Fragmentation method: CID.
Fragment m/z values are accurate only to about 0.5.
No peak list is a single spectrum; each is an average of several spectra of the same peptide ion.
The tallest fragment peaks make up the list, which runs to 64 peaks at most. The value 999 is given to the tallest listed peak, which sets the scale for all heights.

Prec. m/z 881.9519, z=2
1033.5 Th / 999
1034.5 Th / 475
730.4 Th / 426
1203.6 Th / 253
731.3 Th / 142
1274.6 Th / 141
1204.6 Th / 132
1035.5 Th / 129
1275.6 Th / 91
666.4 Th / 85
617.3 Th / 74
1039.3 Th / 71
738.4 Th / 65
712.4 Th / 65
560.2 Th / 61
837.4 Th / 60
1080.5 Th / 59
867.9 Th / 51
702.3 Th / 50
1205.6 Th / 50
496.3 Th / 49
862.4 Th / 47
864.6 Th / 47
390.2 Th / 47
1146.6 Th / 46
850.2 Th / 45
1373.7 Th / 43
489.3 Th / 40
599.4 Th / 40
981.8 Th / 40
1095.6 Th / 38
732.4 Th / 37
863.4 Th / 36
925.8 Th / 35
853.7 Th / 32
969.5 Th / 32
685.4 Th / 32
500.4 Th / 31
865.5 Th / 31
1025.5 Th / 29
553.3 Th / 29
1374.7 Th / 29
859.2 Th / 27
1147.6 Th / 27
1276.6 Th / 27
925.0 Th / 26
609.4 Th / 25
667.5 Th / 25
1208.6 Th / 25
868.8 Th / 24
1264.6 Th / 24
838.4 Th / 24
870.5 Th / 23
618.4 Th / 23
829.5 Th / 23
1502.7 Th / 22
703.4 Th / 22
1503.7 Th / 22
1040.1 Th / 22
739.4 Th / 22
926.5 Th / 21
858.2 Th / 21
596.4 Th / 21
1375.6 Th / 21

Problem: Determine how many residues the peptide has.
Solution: 16 residues long.

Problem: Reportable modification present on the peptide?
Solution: Yes; oxidation on M1 and oxidation on M13.

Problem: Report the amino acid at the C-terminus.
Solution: Lysine, i.e. K.

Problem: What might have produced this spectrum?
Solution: M(ox)IEVAGIPVVELM(ox)DSK
Reliability: 99%
Also possible: -

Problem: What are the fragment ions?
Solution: b3+ = 390.2, b4+ = 489.3, y4+ = 496.3, b5+ = 560.2, b6-H2O+ = 599.4, y5+ = 609.4, b6+ = 617.3, b6+ 13C = 618.4, a7+ = 702.3, b7-H2O+ = 712.4, b7+ = 730.4, b7+ 13C = 731.3, y6+ = 738.4, y6+ 13C = 739.4, y7+ = 837.4, y7+ 13C = 838.4, b9+ = 926.5, b10+ = 1025.5, y9+ = 1033.5, y9+ 13C = 1034.5, y10+ = 1146.6, y10+ 13C = 1147.6, y11+ = 1203.6, y11+ 13C = 1204.6, y12+ = 1274.6, y12+ 13C = 1275.6, y13+ = 1373.7, y13+ 13C = 1374.7, y14+ = 1502.7, y14+ 13C = 1503.7

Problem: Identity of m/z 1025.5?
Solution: It is b10+ at m/z 1025.5: the first 10 residues (MIEVAGIPVV), charge 1+.

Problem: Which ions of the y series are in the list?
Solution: y4, y5, y6, y7, y9, y10, y11, y12, y13 and y14.